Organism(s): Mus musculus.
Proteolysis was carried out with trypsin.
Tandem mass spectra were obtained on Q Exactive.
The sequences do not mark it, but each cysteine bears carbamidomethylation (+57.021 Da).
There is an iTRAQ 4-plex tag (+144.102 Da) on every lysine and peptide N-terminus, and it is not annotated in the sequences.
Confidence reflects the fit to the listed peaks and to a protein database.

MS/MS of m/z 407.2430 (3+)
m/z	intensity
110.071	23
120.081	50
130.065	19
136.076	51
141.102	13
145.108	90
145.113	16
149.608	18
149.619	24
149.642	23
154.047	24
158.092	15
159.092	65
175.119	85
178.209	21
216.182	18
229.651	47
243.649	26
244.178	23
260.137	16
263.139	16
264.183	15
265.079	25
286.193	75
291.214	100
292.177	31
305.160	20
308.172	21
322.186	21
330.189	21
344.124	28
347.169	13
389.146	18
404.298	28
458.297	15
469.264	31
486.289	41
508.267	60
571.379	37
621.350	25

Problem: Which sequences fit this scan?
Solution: RGQILWFR
Match probability: 0.99

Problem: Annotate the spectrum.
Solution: y1 +R (175.119), y2 +F (322.186), y3 +W (508.267), y4 +L (621.350), b3 +RGQ (486.289), b3(2+) (243.649), y1-17 (158.092), y2-17 (305.160), b3-17 (469.264), a3 (458.297), imm F (120.081), imm W (159.092), whole tag (145.108)